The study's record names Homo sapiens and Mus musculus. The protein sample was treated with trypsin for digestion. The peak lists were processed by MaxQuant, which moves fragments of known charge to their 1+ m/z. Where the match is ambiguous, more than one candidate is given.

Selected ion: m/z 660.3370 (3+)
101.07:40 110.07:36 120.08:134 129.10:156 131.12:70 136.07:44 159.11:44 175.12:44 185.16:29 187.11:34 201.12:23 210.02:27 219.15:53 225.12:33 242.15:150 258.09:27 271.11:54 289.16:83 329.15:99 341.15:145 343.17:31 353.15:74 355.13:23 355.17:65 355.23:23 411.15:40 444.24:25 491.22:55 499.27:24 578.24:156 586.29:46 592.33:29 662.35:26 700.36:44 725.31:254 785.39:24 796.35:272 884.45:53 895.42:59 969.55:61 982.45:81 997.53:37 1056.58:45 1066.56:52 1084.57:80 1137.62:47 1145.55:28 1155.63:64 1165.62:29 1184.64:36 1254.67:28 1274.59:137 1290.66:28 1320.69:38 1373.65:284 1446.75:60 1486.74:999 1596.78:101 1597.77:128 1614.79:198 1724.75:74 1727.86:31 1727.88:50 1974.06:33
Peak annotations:
y1 +R	175.12
y2 +N	289.16
y4 +SD	491.22
y5 +S	578.24
y6 +F	725.31
y7 +A	796.35
y8 +V	895.42
y9 +S	982.45
b7	785.39
b8 +V	884.45
b9 +L	997.53
b9²⁺	499.27
b10 +S	1084.57
b11²⁺ +V	592.33
b12 +A	1254.67
b10-H2O	1066.56
b11-H2O	1165.62
a2	219.15
a10	1056.58
imm H	110.07
imm F	120.08
ID: FVGHTKDVLSVAFSSDNR (confidence 0.99)
Modifications: none
From protein: Small ribosomal subunit protein RACK1 (RACK1, P63244)
Position in protein: 101-118
Measured neutral mass: 1977.989 Da